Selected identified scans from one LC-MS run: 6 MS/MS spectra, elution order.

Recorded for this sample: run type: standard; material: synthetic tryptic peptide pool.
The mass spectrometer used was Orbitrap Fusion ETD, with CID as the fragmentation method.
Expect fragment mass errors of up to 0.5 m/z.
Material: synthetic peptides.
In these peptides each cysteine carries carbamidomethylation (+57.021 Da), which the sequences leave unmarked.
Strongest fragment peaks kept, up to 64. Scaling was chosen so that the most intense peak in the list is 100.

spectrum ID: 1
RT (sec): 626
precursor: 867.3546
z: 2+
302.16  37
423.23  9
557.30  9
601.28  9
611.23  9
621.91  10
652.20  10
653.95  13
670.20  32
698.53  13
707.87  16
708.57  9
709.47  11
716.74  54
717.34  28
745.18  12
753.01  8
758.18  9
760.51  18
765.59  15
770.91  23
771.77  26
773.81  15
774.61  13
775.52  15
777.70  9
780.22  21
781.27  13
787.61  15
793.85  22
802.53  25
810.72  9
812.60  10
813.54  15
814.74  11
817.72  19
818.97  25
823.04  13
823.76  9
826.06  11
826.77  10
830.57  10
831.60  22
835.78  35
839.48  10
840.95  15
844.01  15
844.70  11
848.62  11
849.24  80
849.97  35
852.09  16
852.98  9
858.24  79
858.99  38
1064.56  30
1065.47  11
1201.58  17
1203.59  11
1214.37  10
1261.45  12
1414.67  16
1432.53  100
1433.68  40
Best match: SQDSDHPPSHDTQPGE 90%
Fragment matches:
| m/z | ion |
|---|---|
| 302.16 | y3 |
| 1064.56 | y10 |
| 1201.58 | y11 |
| 601.28 | y11^2 |
| 670.20 | b6 |
| 1203.59 | b11 |
| 1432.53 | b13 |
| 716.74 | b13^2 |
| 652.20 | b6-H2O |
| 1414.67 | b13-H2O |
| 858.24 | prec-H2O^2 |
| 1065.47 | y10 13C |
| 1433.68 | b13 13C |

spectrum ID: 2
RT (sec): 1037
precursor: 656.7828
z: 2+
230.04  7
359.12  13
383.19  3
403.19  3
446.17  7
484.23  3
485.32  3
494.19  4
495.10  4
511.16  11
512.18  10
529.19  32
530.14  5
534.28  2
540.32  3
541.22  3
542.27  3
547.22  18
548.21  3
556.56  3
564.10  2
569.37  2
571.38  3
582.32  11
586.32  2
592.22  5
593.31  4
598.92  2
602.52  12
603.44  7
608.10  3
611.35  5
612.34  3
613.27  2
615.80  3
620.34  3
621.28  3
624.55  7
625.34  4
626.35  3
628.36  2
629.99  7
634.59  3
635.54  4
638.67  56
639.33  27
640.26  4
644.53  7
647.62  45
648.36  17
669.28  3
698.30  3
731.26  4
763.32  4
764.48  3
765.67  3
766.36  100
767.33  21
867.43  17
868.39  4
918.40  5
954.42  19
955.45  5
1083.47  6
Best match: NDESTPSPTEVH 90%
Fragment matches:
| m/z | ion |
|---|---|
| 582.32 | y5 |
| 669.28 | y6 |
| 766.36 | y7 |
| 867.43 | y8 |
| 954.42 | y9 |
| 1083.47 | y10 |
| 542.27 | y10^2 |
| 230.04 | b2 |
| 359.12 | b3 |
| 446.17 | b4 |
| 547.22 | b5 |
| 731.26 | b7 |
| 529.19 | b5-H2O |
| 647.62 | prec-H2O^2 |
| 548.21 | b5 13C |
| 767.33 | y7 13C |
| 868.39 | y8 13C |
| 955.45 | y9 13C |

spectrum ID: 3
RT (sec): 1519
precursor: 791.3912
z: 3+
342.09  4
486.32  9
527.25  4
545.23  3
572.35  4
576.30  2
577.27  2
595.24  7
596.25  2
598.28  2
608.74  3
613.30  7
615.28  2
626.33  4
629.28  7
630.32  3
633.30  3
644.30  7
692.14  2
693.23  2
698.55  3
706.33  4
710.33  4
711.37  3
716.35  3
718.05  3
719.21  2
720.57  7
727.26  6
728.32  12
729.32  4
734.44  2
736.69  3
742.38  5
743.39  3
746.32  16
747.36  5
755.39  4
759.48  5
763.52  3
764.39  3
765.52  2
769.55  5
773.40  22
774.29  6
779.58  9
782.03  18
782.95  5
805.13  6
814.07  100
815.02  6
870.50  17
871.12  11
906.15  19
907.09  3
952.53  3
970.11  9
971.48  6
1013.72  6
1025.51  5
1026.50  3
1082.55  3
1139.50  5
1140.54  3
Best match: GSDSSQALPGQQGTSPPARPHSPL 90%
Fragment matches:
| m/z | ion |
|---|---|
| 706.33 | y6 |
| 971.48 | y9 |
| 486.32 | y9^2 |
| 814.07 | y16^2 |
| 870.50 | y17^2 |
| 906.15 | y18^2 |
| 970.11 | y19^2 |
| 1013.72 | y20^2 |
| 633.30 | b7 |
| 746.32 | b8 |
| 615.28 | b7-H2O |
| 747.36 | b8 13C |

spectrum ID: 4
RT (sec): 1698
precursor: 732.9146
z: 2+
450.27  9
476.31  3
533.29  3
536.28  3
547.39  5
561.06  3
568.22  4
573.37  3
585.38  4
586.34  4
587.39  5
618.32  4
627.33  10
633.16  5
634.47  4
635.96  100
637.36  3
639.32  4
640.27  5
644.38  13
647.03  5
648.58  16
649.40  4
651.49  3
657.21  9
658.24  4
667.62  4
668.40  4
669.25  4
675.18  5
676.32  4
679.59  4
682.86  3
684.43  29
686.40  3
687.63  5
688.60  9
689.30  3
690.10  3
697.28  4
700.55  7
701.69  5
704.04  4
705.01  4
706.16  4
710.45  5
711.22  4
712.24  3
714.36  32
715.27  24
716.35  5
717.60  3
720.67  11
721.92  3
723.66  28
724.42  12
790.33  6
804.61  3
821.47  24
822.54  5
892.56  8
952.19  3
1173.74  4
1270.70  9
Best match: PPPPLAAPPPPGASAK 90%
Fragment matches:
| m/z | ion |
|---|---|
| 627.33 | y7 |
| 821.47 | y9 |
| 892.56 | y10 |
| 1173.74 | y13 |
| 587.39 | y13^2 |
| 1270.70 | y14 |
| 635.96 | y14^2 |
| 684.43 | y15^2 |
| 573.37 | b6 |
| 644.38 | b7 |
| 822.54 | y9 13C |

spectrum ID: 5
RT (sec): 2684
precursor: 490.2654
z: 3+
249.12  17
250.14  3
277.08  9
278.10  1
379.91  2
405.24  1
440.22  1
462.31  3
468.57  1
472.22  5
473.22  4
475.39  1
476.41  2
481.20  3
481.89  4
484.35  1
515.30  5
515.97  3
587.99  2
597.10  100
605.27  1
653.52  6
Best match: YLYGVDFLTLHK 90%
Fragment matches:
| m/z | ion |
|---|---|
| 379.91 | y6^2 |
| 515.30 | y9^2 |
| 597.10 | y10^2 |
| 277.08 | b2 |
| 481.20 | y4-NH3 |
| 249.12 | a2 |

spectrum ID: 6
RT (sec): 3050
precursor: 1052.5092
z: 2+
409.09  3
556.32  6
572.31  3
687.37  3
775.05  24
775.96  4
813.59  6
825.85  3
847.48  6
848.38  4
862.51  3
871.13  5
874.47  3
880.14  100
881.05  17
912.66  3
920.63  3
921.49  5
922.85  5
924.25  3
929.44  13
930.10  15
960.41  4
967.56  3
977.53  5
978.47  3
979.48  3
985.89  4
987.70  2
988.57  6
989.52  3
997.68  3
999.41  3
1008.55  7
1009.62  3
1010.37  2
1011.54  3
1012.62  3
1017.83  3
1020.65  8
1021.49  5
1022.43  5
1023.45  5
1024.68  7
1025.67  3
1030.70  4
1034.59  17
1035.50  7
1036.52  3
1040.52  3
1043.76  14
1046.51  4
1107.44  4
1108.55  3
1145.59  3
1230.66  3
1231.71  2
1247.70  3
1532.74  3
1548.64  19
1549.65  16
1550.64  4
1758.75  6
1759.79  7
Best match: VFVPLPGSTVM(+15.99)LCDYKFD 99%
Fragment matches:
| m/z | ion |
|---|---|
| 409.09 | y3 |
| 572.31 | y4 |
| 687.37 | y5 |
| 847.48 | y6 |
| 960.41 | y7 |
| 1107.44 | y8 |
| 1548.64 | y13 |
| 775.05 | y13^2 |
| 1758.75 | y15 |
| 880.14 | y15^2 |
| 929.44 | y16^2 |
| 556.32 | b5 |
| 997.68 | b10 |
| 1532.74 | b14 |
| 1043.76 | prec-H2O^2 |
| 848.38 | y6 13C |
| 1108.55 | y8 13C |
| 1549.65 | y13 13C |
| 1759.79 | y15 13C |